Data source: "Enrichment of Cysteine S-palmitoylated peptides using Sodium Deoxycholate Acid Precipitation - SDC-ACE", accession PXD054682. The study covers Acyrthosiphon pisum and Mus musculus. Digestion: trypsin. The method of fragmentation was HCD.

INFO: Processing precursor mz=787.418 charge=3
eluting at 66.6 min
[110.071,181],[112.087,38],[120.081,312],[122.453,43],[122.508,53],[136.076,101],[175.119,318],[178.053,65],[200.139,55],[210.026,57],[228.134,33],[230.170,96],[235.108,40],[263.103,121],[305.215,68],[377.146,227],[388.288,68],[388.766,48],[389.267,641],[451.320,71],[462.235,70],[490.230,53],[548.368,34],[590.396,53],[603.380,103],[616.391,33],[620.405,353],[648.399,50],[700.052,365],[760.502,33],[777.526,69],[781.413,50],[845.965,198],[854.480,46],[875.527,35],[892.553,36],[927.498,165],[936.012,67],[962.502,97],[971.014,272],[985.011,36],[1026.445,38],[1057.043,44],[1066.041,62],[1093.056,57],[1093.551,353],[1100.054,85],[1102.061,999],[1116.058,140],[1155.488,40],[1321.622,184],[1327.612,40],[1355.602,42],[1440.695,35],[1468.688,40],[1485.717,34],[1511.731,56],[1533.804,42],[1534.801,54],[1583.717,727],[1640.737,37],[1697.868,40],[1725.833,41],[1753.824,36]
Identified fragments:
ion	m/z
imm(R-NH3)	112.087
imm(F)	120.081
imm(Y)	136.076
y(1)+	175.119
NL-CO internal	200.139
NL internal	228.134
a(2)+	235.108
b(2)+	263.103
tag ion	305.215
b(3)+	377.146
y(4)++	389.267
a(4)+	462.235
b(4)+	490.230
y(2)-NH3+	590.396
y(8)++	603.380
y(15)+++	700.052
y(4)-NH3+	760.502
y(4)+	777.526
p-H2O+++	781.413
y(12)-NH3++	845.965
y(12)++	854.480
y(5)-NH3+	875.527
y(5)+	892.553
y(13)-NH3++	927.498
y(13)++	936.012
b(8)+	1026.445
b(9)+	1155.488
a(11)+	1327.612
b(11)+	1355.602
a(12)+	1440.695
b(12)+	1468.688
b(13)+	1583.717
b(14)+	1640.737
a(15)+	1725.833
b(15)+	1753.824
Proposed peptides:
  FDNLYGC(cam)RESLIDGIK(tmtpro)R - near certain, 99%
Cleavages seen: 12 of 16
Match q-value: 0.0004
Precursor neutral mass: 2359.232 Da